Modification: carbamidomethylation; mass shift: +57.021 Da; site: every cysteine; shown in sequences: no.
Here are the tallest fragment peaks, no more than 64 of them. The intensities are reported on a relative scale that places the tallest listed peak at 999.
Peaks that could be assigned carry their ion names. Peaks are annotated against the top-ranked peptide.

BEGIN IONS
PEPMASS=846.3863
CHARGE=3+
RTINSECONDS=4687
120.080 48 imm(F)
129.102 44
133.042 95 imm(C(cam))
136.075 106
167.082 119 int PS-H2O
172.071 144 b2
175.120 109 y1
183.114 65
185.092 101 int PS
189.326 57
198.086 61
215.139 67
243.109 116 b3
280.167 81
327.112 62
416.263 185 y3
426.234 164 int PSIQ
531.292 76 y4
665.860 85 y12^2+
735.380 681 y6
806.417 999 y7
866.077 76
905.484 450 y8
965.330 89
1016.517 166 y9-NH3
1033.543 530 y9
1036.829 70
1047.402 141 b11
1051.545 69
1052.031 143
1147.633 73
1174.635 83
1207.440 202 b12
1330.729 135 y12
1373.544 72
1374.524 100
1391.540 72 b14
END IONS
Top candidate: GNAPSSM[Oxidation]GAEECPSIQVAGFDLQR
Confidence: confident, 99%
Formula: C104H165N31O39S2; Calculated mass: 2536.1322 Da; Explained intensity: 78%; Backbone bonds with an ion: 12 of 23; Species: Toxoplasma gondii; Measured neutral mass: 2536.137 Da; Order taken from the database: G1-N2, P4-E11, P13-S14, G19-F20, L22-Q23

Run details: The sample is from Toxoplasma gondii ME49. Sample conditions: strain: ME49; extract: in-gel tryptic digest. Enzymatic digestion was performed using trypsin. Data were collected on Orbitrap Eclipse.